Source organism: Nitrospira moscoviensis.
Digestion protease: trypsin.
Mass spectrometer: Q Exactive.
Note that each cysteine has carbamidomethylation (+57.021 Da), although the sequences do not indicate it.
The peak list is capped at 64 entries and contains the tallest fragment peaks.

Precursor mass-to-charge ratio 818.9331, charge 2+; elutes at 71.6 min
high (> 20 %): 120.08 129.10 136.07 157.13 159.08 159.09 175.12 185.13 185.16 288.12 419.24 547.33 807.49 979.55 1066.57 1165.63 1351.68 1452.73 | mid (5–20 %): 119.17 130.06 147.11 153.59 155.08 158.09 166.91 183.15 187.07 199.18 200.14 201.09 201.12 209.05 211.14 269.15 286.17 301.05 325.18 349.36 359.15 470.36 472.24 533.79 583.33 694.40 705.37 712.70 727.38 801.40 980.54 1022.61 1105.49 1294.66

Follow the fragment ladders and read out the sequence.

The precursor at m/z 818.9331, charge 2+, has a neutral mass of 1635.852 Da.

y ladder, starting at 19.018 for water plus a proton, read from the C-terminus:
y1 175.12: +156.10 = R
y3 419.24: +244.12 = perhaps F + P, or L/I + M (order unknown)
y4 547.33: +128.09 = K
y5 694.40: +147.07 = F
y6 807.49: +113.09 = L/I
y8 979.55: +172.06 = perhaps D + G (order unknown)
y9 1066.57: +87.02 = S
y10 1165.63: +99.06 = V
y11 1294.66: +129.03 = E
y12 1351.68: +57.02 = G
y13 1452.73: +101.05 = T
From the final y ion to the whole peptide (MH+): 184.13 = perhaps A + L/I (order unknown)

b series, N-terminal residue first, counted from a proton (1.007):
b2 185.13: +184.12 = perhaps A + L/I (order unknown)
b3 286.17: +101.04 = T
b? 472.24: +186.07 = perhaps W, or A + D, or E + G (order unknown)

Sequence with mass gaps: {184.12}TGEVS{172.06}LFK{244.12}R. Leu and Ile weigh the same, so both are written L.

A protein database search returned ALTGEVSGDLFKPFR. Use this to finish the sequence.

AL accounts for the 184.12 gap (calc. 184.121).
GD accounts for the 172.06 gap (calc. 172.048).
PF accounts for the 244.12 gap (calc. 244.121).
Its calculated mass is 1635.862 Da, and the precursor gives 1635.852.

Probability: 99%
Annotated peaks: 175.12 (y1), 419.24 (y3), 547.33 (y4), 694.40 (y5), 807.49 (y6), 979.55 (y8), 1066.57 (y9), 533.79 (y9²⁺), 1165.63 (y10), 583.33 (y10²⁺), 1294.66 (y11), 1351.68 (y12), 1452.73 (y13), 185.13 (b2), 286.17 (b3), 472.24 (b5), 158.09 (y1-NH3), 325.18 (b4-H2O), 157.13 (a2), 159.08 (internal TG), 187.07 (internal GE), 288.12 (internal TGE), 359.15 (internal VSGD), 120.08 (immonium F)